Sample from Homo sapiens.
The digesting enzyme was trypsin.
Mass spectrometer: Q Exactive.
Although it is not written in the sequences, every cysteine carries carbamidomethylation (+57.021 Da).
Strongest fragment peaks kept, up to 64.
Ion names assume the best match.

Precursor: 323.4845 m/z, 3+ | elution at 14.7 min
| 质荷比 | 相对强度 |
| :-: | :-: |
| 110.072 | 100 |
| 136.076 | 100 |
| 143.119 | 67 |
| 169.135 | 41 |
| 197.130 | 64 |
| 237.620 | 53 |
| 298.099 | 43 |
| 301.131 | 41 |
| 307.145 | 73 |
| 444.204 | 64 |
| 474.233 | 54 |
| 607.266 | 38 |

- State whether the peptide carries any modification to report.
  Yes, the following: oxidation on M1.

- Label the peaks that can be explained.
  307.145 [y2]; 444.204 [y3]; 607.266 [y4]; 298.099 [HC internal]; 301.131 [YH internal]; 110.072 [Imm-H]; 136.076 [Imm-Y]

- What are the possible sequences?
  M(+15.99)TLYHCK
Confidence: 0.98

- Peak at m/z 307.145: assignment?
  The annotation at m/z 307.145 is y2, which stands for the last 2 residues (CK), charge 1+.

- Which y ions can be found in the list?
  y2, y3 and y4.

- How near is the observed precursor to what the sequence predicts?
  Error +6.3 ppm vs. calculated m/z 323.4825.